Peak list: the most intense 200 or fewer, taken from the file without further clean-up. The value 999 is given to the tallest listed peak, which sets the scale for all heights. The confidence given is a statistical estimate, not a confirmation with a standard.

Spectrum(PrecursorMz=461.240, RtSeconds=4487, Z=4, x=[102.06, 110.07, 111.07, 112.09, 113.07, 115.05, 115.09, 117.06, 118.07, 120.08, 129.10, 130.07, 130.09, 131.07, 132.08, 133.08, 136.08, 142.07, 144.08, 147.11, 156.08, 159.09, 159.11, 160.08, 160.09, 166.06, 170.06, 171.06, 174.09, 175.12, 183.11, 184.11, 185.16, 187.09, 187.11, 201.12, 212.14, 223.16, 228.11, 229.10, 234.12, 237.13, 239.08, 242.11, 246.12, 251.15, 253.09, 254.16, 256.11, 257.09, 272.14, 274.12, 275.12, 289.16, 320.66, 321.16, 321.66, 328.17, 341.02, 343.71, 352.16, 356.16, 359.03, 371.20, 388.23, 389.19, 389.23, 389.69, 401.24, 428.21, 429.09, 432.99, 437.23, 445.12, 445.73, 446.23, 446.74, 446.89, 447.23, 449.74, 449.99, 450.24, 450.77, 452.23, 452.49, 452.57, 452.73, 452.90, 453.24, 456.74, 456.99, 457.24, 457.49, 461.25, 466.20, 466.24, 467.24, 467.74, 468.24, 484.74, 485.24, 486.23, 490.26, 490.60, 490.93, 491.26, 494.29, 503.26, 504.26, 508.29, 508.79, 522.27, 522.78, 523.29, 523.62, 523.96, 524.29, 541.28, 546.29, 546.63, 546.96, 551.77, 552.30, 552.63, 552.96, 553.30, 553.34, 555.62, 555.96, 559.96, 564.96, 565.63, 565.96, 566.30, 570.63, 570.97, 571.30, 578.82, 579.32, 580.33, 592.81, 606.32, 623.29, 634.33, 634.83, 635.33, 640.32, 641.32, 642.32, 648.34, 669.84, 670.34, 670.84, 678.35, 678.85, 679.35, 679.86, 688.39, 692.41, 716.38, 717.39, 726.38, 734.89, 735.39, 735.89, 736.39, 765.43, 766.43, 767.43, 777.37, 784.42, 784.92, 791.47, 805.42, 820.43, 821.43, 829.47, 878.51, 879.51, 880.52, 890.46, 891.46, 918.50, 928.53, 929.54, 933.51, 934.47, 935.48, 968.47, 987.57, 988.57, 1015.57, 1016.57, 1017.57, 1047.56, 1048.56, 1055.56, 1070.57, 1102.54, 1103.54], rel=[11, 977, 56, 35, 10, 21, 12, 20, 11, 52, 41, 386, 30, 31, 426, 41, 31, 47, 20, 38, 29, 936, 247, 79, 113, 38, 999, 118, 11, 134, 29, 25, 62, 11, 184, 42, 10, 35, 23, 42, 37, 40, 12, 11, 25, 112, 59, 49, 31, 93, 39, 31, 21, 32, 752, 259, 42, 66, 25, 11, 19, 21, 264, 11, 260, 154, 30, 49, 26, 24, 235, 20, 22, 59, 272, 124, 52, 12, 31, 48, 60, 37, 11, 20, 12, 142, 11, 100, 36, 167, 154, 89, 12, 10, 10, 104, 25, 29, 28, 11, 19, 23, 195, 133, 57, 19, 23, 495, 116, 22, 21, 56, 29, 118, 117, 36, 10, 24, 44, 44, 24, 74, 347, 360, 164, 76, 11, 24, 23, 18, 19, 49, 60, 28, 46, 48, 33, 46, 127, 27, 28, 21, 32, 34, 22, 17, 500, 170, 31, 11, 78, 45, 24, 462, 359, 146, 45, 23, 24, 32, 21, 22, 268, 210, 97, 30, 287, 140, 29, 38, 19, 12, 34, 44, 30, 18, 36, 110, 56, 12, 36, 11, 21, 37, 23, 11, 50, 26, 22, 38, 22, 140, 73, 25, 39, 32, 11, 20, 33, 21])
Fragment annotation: imm. H (110.07); imm. H isotope (111.07); imm. R-NH3 (112.09); imm. W (159.09); internal-SV-CO (159.11); imm. W isotope (160.09); y1+ (175.12); internal-SV (187.11); internal-LH-CO (223.16); a2+ (246.12); internal-LH (251.15); internal-HD (253.09); internal-PR (254.16); b2-H2O+ (256.11); y2-NH3+ (272.14); b2+ (274.12); internal-HH (275.12); y2+ (289.16); y5++ (320.66); y5++ isotope (321.16); y5++ 2nd isotope (321.66); internal-HDV (352.16); y3-NH3+ (371.20); y3+ (388.23); y6++ (389.19); y3+ isotope (389.23); y6++ isotope (389.69); y7++ (445.73); y7++ isotope (446.23); y7++ 2nd isotope (446.74); y11+++ (452.57); y11+++ isotope (452.90); y11+++ 2nd isotope (453.24); prec-NH3++++ (456.74); prec-NH3++++ isotope (456.99); prec-NH3++++ 2nd isotope (457.24); prec-NH3++++ 3rd isotope (457.49); internal-HDVN (466.20); internal-PRPD (466.24); internal-PRPD isotope (467.24); b8-NH3++ (467.74); b8-NH3++ isotope (468.24); y4-H2O+ (485.24); y4-NH3+ (486.23); y12+++ (490.26); y12+++ isotope (490.60); y12+++ 2nd isotope (490.93); y12+++ 3rd isotope (491.26); y4+ (503.26); y4+ isotope (504.26); y13+++ (523.29); y13+++ isotope (523.62); y13+++ 2nd isotope (523.96); y13+++ 3rd isotope (524.29); y9++ (551.77); y14+++ (552.30); y14+++ isotope (552.63); y14+++ 2nd isotope (552.96); y14+++ 3rd isotope (553.30); internal-PRPDL (579.32); internal-PRPDL isotope (580.33); b10-NH3++ (592.81); y5-NH3+ (623.29); y5+ (640.32); y5+ isotope (641.32); y5+ 2nd isotope (642.32); y11-NH3++ (669.84); y11-NH3++ isotope (670.34); y11-NH3++ 2nd isotope (670.84); y11++ (678.35); y11++ isotope (678.85); y11++ 2nd isotope (679.35); y11++ 3rd isotope (679.86); internal-PRPDLH (716.38); internal-PRPDLH isotope (717.39); y12-NH3++ (726.38); y12++ (734.89); y12++ isotope (735.39); y12++ 2nd isotope (735.89); y12++ 3rd isotope (736.39); y6+ (777.37); y13++ (784.42); y13++ isotope (784.92); y7+ (890.46); y7+ isotope (891.46); b8-NH3+ (934.47); b8-NH3+ isotope (935.48); b9-NH3+ (1047.56); b9-NH3+ isotope (1048.56); y9+ (1102.54); y9+ isotope (1103.54)
Top candidate: WSVLPRPDLHHDVNR picked at isotope +1 (confidence 0.90)
Chemical formula: C82H125N27O22 | Monoisotopic mass: 1839.9492 Da | Protein: Attractin (ATRN, O75882) | Organism: Homo sapiens | Neutral mass: 1840.931 Da (M+1 peak) | Order not fixed by the main ion series: P5-R6, P7-D8

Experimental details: Source species: Homo sapiens. The protease here was trypsin. For these spectra the fragmentation method was HCD.